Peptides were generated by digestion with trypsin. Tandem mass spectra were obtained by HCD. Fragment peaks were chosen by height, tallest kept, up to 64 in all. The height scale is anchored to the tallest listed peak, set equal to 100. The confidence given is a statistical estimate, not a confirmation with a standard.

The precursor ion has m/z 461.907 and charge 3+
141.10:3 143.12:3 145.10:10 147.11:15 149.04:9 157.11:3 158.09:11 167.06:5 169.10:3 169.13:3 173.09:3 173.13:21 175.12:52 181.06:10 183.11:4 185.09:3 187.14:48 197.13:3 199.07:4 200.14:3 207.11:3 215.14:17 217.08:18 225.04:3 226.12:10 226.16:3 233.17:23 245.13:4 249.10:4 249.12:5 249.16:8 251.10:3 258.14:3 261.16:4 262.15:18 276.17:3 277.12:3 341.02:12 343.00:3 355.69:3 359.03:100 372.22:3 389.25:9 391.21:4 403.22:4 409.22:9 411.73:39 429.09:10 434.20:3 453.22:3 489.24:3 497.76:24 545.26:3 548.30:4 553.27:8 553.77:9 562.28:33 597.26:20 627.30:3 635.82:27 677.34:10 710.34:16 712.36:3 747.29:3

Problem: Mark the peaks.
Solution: 175.12: y1, 262.15: y2, 409.22: y3, 411.73: y6²⁺, 497.76: y8²⁺, 562.28: y9²⁺, 635.82: y10²⁺, 261.16: b2, 157.11: y1-H2O, 158.09: y1-NH3, 245.13: y2-NH3, 391.21: y3-H2O, 548.30: y4-NH3, 677.34: y5-NH3, 403.22: y6-NH3²⁺, 489.24: y8-NH3²⁺, 553.77: y9-NH3²⁺, 627.30: y10-NH3²⁺, 553.27: b9-NH3²⁺, 233.17: a2, 249.12: internal FE-CO, 258.14: internal KE, 277.12: internal FE

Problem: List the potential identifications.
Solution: LFEGDKERFSR
How sure: 99%
Alternative assignments: none

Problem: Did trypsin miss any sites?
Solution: Number missed: 2, directly after K6 and R8.

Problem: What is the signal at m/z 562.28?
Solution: That peak, m/z 562.28, is y9²⁺: the last 9 residues (EGDKERFSR), charge 2+.